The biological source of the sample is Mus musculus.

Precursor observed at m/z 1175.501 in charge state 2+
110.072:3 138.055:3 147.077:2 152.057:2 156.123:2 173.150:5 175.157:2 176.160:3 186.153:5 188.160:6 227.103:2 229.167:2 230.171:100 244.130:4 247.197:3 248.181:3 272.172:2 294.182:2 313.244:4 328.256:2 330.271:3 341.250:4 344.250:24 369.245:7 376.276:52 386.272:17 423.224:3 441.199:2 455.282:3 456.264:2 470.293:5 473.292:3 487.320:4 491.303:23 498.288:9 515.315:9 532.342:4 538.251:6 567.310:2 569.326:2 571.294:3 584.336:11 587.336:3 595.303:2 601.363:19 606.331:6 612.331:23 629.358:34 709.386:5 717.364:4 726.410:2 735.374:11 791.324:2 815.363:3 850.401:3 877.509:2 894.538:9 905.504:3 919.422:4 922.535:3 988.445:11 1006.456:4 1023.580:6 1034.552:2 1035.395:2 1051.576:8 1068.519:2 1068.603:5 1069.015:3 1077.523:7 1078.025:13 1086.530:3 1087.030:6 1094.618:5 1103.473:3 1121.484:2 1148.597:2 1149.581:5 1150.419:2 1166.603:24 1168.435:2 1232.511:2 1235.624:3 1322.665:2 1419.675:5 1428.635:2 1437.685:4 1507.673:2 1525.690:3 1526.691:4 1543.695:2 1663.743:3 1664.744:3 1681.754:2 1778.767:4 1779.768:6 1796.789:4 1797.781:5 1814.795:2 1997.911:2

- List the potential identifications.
  [TMT6plex]-RENPPVEDS[Phospho]S[Phospho]DEDDK[TMT6plex] [very strong]

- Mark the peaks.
  230.171 -> tag ion, 294.182 -> int PPV, 376.276 -> y1, 386.272 -> b1, 423.224 -> int PPVE, 441.199 -> int PVED, 473.292 -> y2-H2O, 487.320 -> a2, 491.303 -> y2, 498.288 -> b2-NH3, 515.315 -> b2, 538.251 -> int PPVED, 601.363 -> a3, 606.331 -> y3, 612.331 -> b3-NH3, 629.358 -> b3, 709.386 -> b4-NH3, 717.364 -> y4-H2O, 726.410 -> b4, 735.374 -> y4, 850.401 -> y5, 894.538 -> a6, 905.504 -> b6-NH3, 919.422 -> y6-H3PO4, 922.535 -> b6, 1023.580 -> a7, 1034.552 -> b7-NH3, 1051.576 -> b7, 1148.597 -> b8-H2O, 1149.581 -> b8-NH3, 1166.603 -> b8, 1235.624 -> b9-H3PO4

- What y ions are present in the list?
  y1, y2, y3, y4 and y5.

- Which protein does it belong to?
  Dolichyl-diphosphooligosaccharide--protein glycosyltransferase subunit STT3B (Stt3b, Q3TDQ1), residues 487 to 501.